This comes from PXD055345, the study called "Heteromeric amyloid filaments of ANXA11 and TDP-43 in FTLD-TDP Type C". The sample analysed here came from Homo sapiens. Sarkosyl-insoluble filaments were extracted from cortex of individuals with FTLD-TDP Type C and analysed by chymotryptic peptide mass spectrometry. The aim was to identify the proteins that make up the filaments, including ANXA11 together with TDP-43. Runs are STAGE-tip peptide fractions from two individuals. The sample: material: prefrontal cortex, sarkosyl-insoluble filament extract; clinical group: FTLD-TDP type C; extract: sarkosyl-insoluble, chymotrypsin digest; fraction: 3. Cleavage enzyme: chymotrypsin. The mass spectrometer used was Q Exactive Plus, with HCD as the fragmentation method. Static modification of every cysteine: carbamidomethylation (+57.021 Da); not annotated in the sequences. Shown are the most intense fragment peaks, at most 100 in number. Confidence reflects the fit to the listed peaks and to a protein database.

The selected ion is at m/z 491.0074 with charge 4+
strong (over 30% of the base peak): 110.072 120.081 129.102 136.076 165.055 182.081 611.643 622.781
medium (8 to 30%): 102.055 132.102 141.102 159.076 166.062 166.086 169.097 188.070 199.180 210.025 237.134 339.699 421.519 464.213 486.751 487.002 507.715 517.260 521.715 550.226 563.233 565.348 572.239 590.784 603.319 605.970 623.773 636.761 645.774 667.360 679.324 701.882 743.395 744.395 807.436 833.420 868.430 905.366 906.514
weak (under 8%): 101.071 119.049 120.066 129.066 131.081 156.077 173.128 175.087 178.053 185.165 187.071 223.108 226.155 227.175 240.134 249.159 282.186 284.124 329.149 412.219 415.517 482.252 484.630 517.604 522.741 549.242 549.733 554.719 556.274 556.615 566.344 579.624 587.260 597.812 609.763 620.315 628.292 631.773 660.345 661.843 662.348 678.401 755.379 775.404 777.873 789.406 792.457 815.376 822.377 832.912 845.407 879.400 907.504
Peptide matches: {"KPADSEKNNAVEDRKLF": "99%"}
Theoretical neutral mass: 1960.0014 Da
Precursor mass error: -0.5 ppm
Bond coverage: 12 of 16
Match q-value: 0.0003
Measured neutral mass: 1960.000 Da
Termini: one end was not made by the enzyme
Peak identities: 166.086 = y1, 282.186 = y4^2+, 678.401 = y5, 339.699 = y5^2+, 807.436 = y6, 906.514 = y7, 603.319 = y10^2+, 667.360 = y11^2+, 775.404 = y13^2+, 832.912 = y14^2+, 868.430 = y15^2+, 611.643 = y16^3+, 226.155 = b2, 412.219 = b4, 628.292 = b6, 777.873 = b14^2+, 833.420 = b15-17^2+, 486.751 = parent-17^4+, 284.124 = internal PAD, 102.055 = immonium E, 120.081 = immonium F, 487.002 = parent-17^4+ isotope